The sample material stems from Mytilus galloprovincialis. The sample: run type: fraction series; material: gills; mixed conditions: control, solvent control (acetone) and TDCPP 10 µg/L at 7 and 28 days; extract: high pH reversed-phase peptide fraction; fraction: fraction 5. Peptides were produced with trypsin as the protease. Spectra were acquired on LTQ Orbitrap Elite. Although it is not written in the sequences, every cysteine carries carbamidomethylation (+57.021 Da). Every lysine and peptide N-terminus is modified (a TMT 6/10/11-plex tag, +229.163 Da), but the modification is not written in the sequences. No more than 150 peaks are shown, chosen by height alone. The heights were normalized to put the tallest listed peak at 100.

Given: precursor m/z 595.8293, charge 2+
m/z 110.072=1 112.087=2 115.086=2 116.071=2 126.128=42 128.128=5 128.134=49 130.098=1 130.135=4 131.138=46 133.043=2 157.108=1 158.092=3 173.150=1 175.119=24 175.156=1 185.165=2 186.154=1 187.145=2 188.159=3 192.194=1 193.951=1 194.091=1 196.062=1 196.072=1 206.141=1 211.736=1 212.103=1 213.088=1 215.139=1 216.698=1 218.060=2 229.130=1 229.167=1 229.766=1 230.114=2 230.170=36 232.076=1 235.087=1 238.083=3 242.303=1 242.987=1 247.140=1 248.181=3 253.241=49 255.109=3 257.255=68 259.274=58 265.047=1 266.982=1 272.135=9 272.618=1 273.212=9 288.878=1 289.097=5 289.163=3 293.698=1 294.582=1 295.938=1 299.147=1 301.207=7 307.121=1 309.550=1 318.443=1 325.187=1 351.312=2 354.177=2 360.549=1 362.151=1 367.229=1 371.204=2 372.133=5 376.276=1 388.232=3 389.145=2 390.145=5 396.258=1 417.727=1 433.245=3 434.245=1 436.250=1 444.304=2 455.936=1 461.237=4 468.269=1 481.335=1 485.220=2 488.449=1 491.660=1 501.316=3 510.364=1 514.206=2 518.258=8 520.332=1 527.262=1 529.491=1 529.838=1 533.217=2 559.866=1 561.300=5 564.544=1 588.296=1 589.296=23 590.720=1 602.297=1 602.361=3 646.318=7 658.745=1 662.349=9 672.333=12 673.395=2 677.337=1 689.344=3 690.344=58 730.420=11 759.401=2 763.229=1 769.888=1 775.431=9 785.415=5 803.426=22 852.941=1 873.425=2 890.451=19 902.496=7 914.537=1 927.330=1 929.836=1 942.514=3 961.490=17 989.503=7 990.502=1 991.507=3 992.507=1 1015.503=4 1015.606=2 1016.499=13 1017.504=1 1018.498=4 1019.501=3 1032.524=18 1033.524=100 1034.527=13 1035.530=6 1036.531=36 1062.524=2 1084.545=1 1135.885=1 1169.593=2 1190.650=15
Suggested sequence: ACGATIVNR
Certainty: 99%
Modifications: only the fixed ones | Chemical formula: C46[13C]4H88N15[15N]O15S | Error: +0.0 ppm | Explained intensity: 48% | Bonds covered: 8 of 8 | Organism: Mytilus galloprovincialis
Assignments: y(1) at 175.119; y(2) at 289.163; y(3) at 388.232; y(4) at 501.316; y(5) at 602.361; y(6) at 673.395; y(7) at 730.420; y(8) at 890.451; b(1) at 301.207; b(2) at 461.237; b(3) at 518.258; b(4) at 589.296; b(5) at 690.344; b(6) at 803.426; b(7) at 902.496; y(1)-H2O at 157.108; y(1)-NH3 at 158.092; y(2)-NH3 at 272.135; y(3)-NH3 at 371.204; y(8)-NH3 at 873.425; b(5)-H2O at 672.333; b(6)-H2O at 785.415; a(1) at 273.212; a(2) at 433.245; a(4) at 561.300; a(5) at 662.349; a(6) at 775.431; precursor at 1190.650; internal GAT-H2O at 212.103; internal GAT at 230.114; internal CGA at 289.097; internal CGAT at 390.145; R-NH3 immonium at 112.087; C(cam) immonium at 133.043; whole tag at 230.170; reporter ion at 126.128; reporter ion at 128.128; reporter ion at 128.134; reporter ion at 130.135; reporter ion at 131.138; a(2) iso1 at 434.245